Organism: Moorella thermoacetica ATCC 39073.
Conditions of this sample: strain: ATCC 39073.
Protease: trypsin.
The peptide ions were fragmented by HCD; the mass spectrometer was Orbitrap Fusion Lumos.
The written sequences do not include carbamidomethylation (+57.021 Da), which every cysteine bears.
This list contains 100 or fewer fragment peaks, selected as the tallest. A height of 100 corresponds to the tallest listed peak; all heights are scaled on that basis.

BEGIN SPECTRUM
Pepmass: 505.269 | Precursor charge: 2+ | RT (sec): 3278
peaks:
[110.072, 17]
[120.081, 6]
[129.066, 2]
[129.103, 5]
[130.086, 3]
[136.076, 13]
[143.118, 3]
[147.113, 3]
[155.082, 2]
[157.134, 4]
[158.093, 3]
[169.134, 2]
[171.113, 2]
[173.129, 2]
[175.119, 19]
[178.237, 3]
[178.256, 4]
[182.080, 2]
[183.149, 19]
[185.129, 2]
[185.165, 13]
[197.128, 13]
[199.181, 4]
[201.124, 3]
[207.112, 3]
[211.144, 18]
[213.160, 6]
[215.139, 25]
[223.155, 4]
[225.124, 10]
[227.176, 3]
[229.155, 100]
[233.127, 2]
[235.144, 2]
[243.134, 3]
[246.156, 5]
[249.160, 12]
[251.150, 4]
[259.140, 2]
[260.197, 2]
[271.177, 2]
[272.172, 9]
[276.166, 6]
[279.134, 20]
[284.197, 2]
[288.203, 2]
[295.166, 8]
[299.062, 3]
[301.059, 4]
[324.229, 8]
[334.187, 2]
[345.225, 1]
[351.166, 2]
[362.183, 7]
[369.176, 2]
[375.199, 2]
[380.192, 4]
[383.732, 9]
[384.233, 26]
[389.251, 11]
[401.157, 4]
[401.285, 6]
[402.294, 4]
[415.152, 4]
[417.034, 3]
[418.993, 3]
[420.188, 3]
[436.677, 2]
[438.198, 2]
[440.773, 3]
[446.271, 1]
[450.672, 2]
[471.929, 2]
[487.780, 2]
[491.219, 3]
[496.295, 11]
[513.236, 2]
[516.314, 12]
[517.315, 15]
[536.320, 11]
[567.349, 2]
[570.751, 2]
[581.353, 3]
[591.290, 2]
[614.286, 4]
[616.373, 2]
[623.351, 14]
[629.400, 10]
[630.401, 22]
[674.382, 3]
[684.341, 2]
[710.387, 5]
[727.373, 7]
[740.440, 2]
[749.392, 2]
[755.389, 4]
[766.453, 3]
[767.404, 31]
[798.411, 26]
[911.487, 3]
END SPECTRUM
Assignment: ELGSSFLTR
Probability: 0.99
Alternatives: none found
PTMs: none | Chemical formula: C44H72N12O15 | Bonds covered: 7 of 8 | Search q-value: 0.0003 | Source protein: Uncharacterized protein (Moth_2234, Q2RGB8) | Residues: 188-196 | Species: Moorella thermoacetica
Ion assignments:
| m/z | ion |
|---|---|
| 175.119 | y1+ |
| 276.166 | y2+ |
| 389.251 | y3+ |
| 536.320 | y4+ |
| 623.351 | y5+ |
| 710.387 | y6+ |
| 767.404 | y7+ |
| 243.134 | b2+ |
| 158.093 | y1-NH3+ |
| 259.140 | y2-NH3+ |
| 749.392 | y7-H2O+ |
| 375.199 | y7-H2O++ |
| 225.124 | b2-H2O+ |
| 369.176 | b4-H2O+ |
| 215.139 | a2+ |
| 120.081 | Imm-F |
Likely co-fragmented peptide: ELHIDILR, 2+, precursor 504.80. Ions: y2+ 288.203, b3+ 380.192, y3+ 401.285, y4+ 516.314, y5+ 629.400, y6+ 766.453